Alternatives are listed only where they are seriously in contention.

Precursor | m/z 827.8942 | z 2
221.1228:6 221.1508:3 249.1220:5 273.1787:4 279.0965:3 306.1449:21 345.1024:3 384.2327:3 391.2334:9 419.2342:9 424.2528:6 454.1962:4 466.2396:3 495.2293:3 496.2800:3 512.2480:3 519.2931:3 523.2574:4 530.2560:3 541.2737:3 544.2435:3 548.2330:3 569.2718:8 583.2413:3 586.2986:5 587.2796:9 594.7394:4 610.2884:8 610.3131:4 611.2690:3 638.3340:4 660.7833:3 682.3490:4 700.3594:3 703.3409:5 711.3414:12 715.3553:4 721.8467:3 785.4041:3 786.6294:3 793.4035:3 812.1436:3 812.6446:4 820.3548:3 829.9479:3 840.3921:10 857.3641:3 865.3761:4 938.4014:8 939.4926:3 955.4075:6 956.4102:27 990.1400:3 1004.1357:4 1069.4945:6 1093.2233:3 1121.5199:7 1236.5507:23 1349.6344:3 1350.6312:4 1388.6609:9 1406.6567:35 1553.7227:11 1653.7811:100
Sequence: TFGIN[-17.0265]ALDETSGYQR
Estimated confidence: moderate
Labelled peaks: 249.1220 = b(2) | 306.1449 = b(3) | 391.2334 = a(4) | 419.2342 = b(4) | 466.2396 = y(3) | 523.2574 = y(4) | 569.2718 = b(6)-H2O | 587.2796 = b(6) | 610.2884 = y(5) | 682.3490 = b(7)-H2O | 700.3594 = b(7) | 711.3414 = y(6) | 840.3921 = y(7) | 938.4014 = y(8)-NH3 | 955.4075 = y(8) | 1121.5199 = y(10)-H2O | 1236.5507 = y(11) | 1349.6344 = y(12) | 1350.6312 = y(12) iso1 | 1388.6609 = y(13)-H2O | 1406.6567 = y(13) | 1553.7227 = y(14)

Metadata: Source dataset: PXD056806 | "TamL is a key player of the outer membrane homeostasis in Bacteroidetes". Derived from Flavobacterium johnsoniae. Recorded for this sample: medium: CYE medium. The digest was prepared with trypsin. Recorded on timsTOF Pro.